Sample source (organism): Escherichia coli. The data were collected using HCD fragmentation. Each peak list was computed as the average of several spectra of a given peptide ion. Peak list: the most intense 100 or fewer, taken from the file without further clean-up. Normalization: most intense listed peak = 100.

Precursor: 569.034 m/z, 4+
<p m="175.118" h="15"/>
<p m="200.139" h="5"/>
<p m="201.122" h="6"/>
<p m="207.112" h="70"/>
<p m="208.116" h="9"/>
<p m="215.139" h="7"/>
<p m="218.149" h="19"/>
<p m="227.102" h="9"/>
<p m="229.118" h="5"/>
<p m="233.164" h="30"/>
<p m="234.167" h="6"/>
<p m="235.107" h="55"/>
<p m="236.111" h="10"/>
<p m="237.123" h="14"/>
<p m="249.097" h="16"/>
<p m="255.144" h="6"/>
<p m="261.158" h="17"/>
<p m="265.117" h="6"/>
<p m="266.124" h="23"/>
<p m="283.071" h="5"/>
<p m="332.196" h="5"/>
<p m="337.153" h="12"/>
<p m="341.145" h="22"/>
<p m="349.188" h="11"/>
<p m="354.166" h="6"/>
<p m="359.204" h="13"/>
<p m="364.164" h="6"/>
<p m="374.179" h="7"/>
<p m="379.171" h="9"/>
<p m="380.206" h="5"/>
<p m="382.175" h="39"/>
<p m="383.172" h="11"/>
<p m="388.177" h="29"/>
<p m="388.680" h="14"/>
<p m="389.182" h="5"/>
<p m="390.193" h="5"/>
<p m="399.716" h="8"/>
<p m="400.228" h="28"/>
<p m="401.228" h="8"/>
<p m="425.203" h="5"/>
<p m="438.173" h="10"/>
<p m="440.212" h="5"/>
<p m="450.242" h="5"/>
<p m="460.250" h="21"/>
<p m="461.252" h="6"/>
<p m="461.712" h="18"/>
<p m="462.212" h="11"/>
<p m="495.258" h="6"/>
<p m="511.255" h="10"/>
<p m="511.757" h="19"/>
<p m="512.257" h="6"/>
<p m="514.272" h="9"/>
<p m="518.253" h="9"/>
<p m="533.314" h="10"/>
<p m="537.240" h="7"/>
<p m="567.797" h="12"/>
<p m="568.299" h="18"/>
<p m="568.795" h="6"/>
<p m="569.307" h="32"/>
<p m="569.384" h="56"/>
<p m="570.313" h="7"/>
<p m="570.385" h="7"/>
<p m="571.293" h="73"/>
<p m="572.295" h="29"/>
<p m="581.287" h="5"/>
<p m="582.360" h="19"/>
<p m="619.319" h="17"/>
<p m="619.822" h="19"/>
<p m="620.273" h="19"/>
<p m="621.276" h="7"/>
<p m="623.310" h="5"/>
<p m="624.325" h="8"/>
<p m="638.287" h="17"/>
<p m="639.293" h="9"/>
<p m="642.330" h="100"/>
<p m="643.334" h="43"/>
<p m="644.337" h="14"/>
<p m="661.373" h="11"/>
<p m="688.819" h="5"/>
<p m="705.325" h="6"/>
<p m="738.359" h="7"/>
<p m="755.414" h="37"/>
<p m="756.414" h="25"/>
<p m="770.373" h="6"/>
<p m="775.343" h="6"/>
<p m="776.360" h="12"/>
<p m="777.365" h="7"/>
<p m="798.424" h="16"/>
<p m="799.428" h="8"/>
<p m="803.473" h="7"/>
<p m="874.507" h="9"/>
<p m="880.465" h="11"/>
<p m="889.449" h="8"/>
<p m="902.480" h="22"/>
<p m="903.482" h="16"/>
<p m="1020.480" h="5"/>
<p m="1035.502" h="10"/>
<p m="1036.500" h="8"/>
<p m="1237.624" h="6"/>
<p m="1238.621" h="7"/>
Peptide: HQGDVTHFLPEN(deam)VHQALMAK
Match probability: 99%
PTMs: deamidation on N12 | Formula: C100H153N29O30S | Calculated mass: 2272.1059 Da | Backbone bonds with an ion: 14 of 19 | Organism: Escherichia coli | Stretches of unproven order: H1-Q2, G3-D4, E11-N12, A16-L17, A19-K20
Annotated peaks: [(218.149, "y2"), (349.188, "y3"), (533.314, "y5"), (661.373, "y6"), (798.424, "y7"), (399.716, "y7(2+)"), (571.293, "y10(2+)"), (1238.621, "y11"), (619.822, "y11(2+)"), (266.124, "b2"), (438.173, "b4"), (537.240, "b5"), (638.287, "b6"), (775.343, "b7"), (388.177, "b7(2+)"), (461.712, "b8(2+)"), (1035.502, "b9"), (518.253, "b9(2+)"), (688.819, "b12(2+)"), (738.359, "b13(2+)"), (642.330, "b17(3+)"), (200.139, "y2-H2O"), (201.122, "y2-NH3"), (880.465, "y8-NH3"), (249.097, "b2-NH3"), (620.273, "b6-H2O"), (379.171, "b7-H2O(2+)"), (227.102, "internal PE"), (233.164, "internal FL-CO"), (261.158, "internal FL"), (450.242, "internal HQAL"), (234.167, "internal FL-CO 13C"), (388.680, "b7(2+) 13C"), (389.182, "b7(2+) 13C2"), (462.212, "b8(2+) 13C"), (621.276, "b6-H2O 13C"), (639.293, "b6 13C"), (799.428, "y7 13C"), (1036.500, "b9 13C")]